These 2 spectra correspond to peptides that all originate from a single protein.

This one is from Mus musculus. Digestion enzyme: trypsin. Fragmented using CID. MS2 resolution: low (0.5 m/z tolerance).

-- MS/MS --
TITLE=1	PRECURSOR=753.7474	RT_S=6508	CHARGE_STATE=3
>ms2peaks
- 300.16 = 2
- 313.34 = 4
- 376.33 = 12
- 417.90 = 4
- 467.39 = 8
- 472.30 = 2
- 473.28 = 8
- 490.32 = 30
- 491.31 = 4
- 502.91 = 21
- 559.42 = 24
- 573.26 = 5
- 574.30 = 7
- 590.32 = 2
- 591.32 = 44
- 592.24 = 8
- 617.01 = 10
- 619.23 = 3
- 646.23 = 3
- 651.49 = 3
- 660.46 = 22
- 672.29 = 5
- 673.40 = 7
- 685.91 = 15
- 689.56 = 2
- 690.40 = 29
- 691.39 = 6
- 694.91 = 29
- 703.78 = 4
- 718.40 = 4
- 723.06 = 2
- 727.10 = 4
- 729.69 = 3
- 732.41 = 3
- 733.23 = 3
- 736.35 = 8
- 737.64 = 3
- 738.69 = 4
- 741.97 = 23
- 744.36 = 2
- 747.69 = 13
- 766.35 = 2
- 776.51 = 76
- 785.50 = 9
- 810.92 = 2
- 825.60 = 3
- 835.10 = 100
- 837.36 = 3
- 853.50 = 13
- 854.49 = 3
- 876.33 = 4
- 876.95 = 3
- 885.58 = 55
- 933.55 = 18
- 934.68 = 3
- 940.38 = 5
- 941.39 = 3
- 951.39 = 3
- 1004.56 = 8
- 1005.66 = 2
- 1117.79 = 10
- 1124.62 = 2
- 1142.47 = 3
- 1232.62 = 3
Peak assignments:
m/z 376.33: y1
m/z 467.39: b6^2
m/z 472.30: y2-H2O
m/z 473.28: y2-NH3
m/z 490.32: y2
m/z 491.31: y2 iso1
m/z 502.91: b7^2
m/z 559.42: b8^2
m/z 574.30: y3-NH3
m/z 591.32: y3
m/z 592.24: y3 iso1
m/z 617.01: b9^2
m/z 660.46: b10^2
m/z 673.40: y4-NH3
m/z 690.40: y4
m/z 691.39: y4 iso1
m/z 694.91: b11-H2O^2
m/z 747.69: precursor-H2O^3
m/z 776.51: b12-H2O^2
m/z 785.50: b12^2
m/z 835.10: b13^2
m/z 853.50: y5
m/z 854.49: y5 iso1
m/z 885.58: b14^2
m/z 933.55: b6
m/z 934.68: b6 iso1
m/z 1004.56: b7
m/z 1005.66: b7 iso1
m/z 1117.79: b8
m/z 1124.62: y8-H2O
m/z 1232.62: b9
Suggested sequence: [TMT6plex]-YQELAVALDSSYVTNK[TMT6plex]
ID confidence: 99%

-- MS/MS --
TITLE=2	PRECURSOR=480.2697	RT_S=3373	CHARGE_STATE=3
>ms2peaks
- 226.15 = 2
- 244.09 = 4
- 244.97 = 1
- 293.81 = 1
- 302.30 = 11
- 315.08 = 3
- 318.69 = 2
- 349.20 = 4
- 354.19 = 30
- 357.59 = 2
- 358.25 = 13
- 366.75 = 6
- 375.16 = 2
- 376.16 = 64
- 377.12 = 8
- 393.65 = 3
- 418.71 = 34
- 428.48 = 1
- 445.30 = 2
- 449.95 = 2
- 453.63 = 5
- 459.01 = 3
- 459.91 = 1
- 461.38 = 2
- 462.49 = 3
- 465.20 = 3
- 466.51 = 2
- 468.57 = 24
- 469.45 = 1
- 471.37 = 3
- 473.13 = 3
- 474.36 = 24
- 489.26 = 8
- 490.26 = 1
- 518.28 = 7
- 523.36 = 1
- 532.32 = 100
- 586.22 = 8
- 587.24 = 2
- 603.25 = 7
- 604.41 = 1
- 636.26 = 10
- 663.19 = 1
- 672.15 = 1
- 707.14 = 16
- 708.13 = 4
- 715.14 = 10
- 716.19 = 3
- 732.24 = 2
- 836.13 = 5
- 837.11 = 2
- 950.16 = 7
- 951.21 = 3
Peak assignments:
m/z 302.30: y3^2
m/z 354.19: b4^2
m/z 366.75: y4^2
m/z 376.16: y1
m/z 377.12: y1 iso1
m/z 418.71: b5^2
m/z 473.13: b2
m/z 474.36: precursor-H2O^3
m/z 489.26: y2
m/z 490.26: y2 iso1
m/z 532.32: b7^2
m/z 586.22: y3-NH3
m/z 587.24: y3-NH3 iso1
m/z 603.25: y3
m/z 604.41: y3 iso1
m/z 636.26: b3
m/z 707.14: b4
m/z 708.13: b4 iso1
m/z 715.14: y4-NH3
m/z 716.19: y4-NH3 iso1
m/z 836.13: b5
m/z 837.11: b5 iso1
m/z 950.16: b6
m/z 951.21: b6 iso1
Suggested sequence: [TMT6plex]-DQYAENLK[TMT6plex]
ID confidence: 99%

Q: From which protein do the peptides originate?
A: Golgin subfamily A member 2 (Golga2, Q921M4).

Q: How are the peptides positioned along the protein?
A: YQELAVALDSSYVTNK (159-174), DQYAENLK (394-401).

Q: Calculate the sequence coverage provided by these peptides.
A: Coverage: 24 of 999 residues, 2%.